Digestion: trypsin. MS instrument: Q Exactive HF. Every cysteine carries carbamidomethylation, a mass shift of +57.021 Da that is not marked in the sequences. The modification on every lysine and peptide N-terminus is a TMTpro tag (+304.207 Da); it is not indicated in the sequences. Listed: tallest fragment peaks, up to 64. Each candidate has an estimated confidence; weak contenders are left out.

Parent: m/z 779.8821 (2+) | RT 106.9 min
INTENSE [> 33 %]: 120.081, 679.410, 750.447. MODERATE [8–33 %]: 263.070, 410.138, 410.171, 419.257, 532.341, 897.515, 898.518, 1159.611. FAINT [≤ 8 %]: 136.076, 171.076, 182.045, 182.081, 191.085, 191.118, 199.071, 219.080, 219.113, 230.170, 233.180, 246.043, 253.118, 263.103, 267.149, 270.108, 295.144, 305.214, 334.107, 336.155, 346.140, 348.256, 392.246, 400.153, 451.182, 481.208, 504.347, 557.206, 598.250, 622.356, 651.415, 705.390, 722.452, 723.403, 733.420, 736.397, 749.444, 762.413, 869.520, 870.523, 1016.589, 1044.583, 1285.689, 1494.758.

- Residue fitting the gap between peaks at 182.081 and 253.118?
  The difference is 71.037, which corresponds to alanine (A), residue mass 71.037.

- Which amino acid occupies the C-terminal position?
  It is tyrosine (Y).

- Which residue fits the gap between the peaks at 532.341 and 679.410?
  The distance between the peaks is 147.069, which fits the residue mass of phenylalanine (F), 147.068.

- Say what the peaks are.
    120.081 immonium F
  136.076 immonium Y
  182.081 y1
  191.085 internal-M[Oxidation]A-28
  191.118 internal-FA-28
  219.080 internal-M[Oxidation]A
  219.113 internal-FA
  253.118 y2
  263.070 internal-DM[Oxidation]
  263.103 internal-FD
  267.149 internal-FF-28
  295.144 internal-FF
  305.214 cleaved tag
  334.107 internal-DM[Oxidation]A
  336.155 y3-64
  400.153 y3
  410.138 internal-FDM[Oxidation]
  410.171 internal-FFD
  419.257 b1
  451.182 y4-64
  481.208 internal-AFFD
  504.347 a2
  532.341 b2
  557.206 internal-FFDM[Oxidation]
  598.250 y5-64
  651.415 a3
  679.410 b3
  722.452 a4
  733.420 b4-17
  750.447 b4
  869.520 a5
  870.523 a5 M+1
  897.515 b5
  898.518 b5 M+1
  1016.589 a6
  1044.583 b6
  1159.611 b7

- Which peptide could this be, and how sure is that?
  1. NLFAFFDM[Oxidation]AY, 0.99

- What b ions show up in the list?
  b1, b2, b3, b4, b5, b6 and b7.